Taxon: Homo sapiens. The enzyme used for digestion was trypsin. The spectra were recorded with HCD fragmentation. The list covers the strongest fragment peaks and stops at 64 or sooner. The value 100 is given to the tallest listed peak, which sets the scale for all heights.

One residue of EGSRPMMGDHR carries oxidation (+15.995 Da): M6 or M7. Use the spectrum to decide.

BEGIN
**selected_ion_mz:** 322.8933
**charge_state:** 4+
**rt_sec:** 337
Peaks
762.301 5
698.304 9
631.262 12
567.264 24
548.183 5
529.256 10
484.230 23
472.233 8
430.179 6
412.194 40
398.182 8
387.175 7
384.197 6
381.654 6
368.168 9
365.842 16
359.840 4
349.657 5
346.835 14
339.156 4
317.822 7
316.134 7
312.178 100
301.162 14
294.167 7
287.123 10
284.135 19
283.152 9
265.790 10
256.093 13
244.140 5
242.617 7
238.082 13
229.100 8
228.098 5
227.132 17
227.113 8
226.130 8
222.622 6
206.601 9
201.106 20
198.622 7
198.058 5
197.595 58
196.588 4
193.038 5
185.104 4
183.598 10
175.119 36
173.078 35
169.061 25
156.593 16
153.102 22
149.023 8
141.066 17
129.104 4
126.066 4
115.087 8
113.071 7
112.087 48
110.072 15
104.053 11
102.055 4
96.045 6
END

ion(s): y5++ at 316.134 and y5 at 631.262 | fits: M7 | does not fit: M6. site: M7 | peptide: EGSRPMM[Oxidation]GDHR.

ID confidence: 99%
Fragment annotation: 102.055 (a1); 104.053 (imm M); 110.072 (imm H); 112.087 (imm R-NH3); 156.593 (y2++); 169.061 (b2-H2O); 175.119 (y1); 201.106 (internal PM-CO); 206.601 (b4-H2O++); 226.130 (internal SR-H2O); 229.100 (internal PM); 242.617 (y4++); 244.140 (internal SR); 256.093 (b3-H2O); 283.152 (internal GSR-H2O); 284.135 (y5-CH4SO++); 287.123 (y7+++); 294.167 (y2-H2O); 301.162 (internal GSR); 312.178 (y2); 316.134 (y5++); 339.156 (y8+++); 349.657 (y6-CH4SO++); 368.168 (y9+++); 381.654 (y6++); 387.175 (y10+++); 398.182 (y7-CH4SO++); 412.194 (b4-H2O); 430.179 (y7++); 472.233 (internal SRPM); 484.230 (y4); 548.183 (internal PMM[Oxidation]GD); 567.264 (y5-CH4SO); 631.262 (y5); 698.304 (y6-CH4SO); 762.301 (y6)